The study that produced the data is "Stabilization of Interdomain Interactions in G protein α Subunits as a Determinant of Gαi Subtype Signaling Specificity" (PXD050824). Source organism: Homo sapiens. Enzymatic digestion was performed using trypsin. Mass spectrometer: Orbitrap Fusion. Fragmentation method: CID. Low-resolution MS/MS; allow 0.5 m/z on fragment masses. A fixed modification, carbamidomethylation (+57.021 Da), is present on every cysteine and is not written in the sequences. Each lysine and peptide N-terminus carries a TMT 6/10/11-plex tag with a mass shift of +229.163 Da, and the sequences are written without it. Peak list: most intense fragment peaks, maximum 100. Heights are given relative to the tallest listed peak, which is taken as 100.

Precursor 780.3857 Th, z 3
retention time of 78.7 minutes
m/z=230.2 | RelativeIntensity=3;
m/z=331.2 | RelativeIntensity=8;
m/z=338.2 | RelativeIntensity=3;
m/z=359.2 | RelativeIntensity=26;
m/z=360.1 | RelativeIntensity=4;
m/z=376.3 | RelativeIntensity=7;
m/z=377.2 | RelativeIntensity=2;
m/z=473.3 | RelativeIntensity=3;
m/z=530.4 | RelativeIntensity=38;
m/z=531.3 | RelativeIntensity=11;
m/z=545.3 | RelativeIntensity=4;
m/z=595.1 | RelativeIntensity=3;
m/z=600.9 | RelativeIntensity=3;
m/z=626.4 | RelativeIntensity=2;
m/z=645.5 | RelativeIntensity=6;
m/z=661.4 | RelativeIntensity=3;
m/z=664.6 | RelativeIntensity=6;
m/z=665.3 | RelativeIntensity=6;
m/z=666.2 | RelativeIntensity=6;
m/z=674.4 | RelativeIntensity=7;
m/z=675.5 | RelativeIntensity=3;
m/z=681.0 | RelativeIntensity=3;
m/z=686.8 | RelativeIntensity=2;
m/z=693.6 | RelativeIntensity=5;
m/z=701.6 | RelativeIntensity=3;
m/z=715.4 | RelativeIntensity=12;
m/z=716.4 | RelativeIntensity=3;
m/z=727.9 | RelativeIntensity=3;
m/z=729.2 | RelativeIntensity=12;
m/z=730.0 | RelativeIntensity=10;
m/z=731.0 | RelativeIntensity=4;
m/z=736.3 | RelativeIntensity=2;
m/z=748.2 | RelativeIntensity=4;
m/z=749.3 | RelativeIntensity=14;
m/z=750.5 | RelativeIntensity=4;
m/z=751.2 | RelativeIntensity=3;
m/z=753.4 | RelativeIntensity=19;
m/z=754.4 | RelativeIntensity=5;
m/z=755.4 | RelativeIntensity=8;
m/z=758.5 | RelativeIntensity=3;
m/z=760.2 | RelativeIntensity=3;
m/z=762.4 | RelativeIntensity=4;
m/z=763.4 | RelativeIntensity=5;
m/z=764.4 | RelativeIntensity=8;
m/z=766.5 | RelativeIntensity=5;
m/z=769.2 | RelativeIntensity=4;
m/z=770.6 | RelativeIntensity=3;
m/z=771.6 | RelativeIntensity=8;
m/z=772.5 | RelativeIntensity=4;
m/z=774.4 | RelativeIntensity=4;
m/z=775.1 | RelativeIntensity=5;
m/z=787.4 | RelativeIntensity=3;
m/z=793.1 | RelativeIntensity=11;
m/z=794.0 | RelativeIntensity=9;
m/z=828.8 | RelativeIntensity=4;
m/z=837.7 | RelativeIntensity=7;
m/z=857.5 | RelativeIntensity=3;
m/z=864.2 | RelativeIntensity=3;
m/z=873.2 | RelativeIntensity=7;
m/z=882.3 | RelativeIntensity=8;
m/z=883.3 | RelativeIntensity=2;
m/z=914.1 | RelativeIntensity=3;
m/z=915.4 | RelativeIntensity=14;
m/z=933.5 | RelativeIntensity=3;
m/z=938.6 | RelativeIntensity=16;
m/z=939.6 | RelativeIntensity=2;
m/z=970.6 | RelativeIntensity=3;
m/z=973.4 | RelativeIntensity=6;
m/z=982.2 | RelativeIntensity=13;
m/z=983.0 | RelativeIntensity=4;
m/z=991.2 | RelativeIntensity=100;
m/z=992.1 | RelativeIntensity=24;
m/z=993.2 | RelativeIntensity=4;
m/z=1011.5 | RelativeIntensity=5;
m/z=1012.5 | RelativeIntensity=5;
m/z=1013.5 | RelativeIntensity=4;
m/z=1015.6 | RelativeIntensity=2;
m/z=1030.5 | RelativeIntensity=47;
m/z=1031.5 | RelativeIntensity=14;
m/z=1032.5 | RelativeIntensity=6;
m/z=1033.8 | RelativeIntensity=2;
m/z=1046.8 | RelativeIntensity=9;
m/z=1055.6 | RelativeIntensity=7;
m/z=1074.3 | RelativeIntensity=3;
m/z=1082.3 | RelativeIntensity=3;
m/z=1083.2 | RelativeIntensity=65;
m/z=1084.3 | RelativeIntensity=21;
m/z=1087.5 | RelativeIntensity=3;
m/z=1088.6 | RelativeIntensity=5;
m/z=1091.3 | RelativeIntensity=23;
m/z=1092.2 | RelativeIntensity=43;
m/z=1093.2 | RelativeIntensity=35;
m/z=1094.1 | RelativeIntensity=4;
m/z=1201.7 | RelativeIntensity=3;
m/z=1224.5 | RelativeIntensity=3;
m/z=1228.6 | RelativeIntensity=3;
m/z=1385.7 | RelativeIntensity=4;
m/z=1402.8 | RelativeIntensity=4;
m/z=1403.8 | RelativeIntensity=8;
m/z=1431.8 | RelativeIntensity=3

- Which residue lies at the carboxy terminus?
  R, that is, arginine.

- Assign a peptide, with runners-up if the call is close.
  EPGLESKEEESAMSSDR 99%

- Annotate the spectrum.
  a_1 (331.2), b_1 (359.2), b_1 iso1 (360.1), y_5 (595.1), b_4 (626.4), b_9^2 (729.2), y_11^2 (749.3), y_7 (753.4), y_7 iso1 (754.4), b_5 (755.4), y_12^2 (793.1), y_13^2 (857.5), y_8 (882.3), y_8 iso1 (883.3), y_14^2 (914.1), b_13^2 (938.6), b_14^2 or y_16-H2O^2 (982.2), y_16^2 (991.2), y_9 (1011.5), b_16^2 (1083.2)

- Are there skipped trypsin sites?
  1, C-terminal to K7.

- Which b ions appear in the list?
  b1, b4, b5, b9, b13 and b16.